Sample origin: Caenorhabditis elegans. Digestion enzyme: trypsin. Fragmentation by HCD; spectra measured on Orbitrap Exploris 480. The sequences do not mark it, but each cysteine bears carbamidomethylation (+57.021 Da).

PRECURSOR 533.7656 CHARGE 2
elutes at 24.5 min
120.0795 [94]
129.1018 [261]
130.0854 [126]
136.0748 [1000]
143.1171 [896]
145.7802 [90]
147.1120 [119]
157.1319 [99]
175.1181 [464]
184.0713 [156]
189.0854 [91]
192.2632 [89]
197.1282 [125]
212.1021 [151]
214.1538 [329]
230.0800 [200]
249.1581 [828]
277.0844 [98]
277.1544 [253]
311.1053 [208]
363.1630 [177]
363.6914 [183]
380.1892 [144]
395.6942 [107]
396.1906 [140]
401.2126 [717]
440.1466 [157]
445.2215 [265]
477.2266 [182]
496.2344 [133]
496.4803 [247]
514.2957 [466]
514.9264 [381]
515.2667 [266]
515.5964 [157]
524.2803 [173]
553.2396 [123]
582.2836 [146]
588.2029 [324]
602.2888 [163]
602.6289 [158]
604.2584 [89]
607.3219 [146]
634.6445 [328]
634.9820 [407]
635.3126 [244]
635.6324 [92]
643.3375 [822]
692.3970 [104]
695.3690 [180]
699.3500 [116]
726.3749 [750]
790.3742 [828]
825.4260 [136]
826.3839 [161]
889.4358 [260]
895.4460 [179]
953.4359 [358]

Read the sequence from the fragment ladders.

The precursor at m/z 533.7656, charge 2+, has a neutral mass of 1065.517 Da.

y series | from C-terminus | start H2O + H+ (19.018):
y1 175.1181: +156.1003 = R
y3 401.2126: +226.0945 = a gap (could be E + P, in either order)
y4 514.2957: +113.0831 = L/I
y5 643.3375: +129.0418 = E
y6 790.3742: +147.0367 = M(+15.99)
y7 953.4359: +163.0617 = Y
Remainder from the last y ion to MH+: 113.09 = L/I

What the steps support is LYM[+15.9949]EL<226.0945>R; they leave the rest open. Mass does not tell L from I, so L stands for either.

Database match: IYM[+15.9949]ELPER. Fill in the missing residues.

Gap 226.0945 -> PE (226.095)
The peptide's calculated mass is 1065.516 Da.

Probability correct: 99%
Annotated peaks: 136.0748 imm Y | 249.1581 a2 | 790.3742 y6 | 643.3375 y5 | 726.3749 y6-CH4SO | 401.2126 y3 | 514.2957 y4 | 175.1181 y1 | 953.4359 y7 | 445.2215 y7-CH4SO 2+ | 889.4358 y7-CH4SO | 277.1544 b2 | 311.1053 internal YM[+15.9949] | 363.6914 y6-CH4SO 2+ | 477.2266 y7 2+ | 440.1466 internal YM[+15.9949]E | 396.1906 a3 | 395.6942 y6 2+ | 277.0844 internal M[+15.9949]E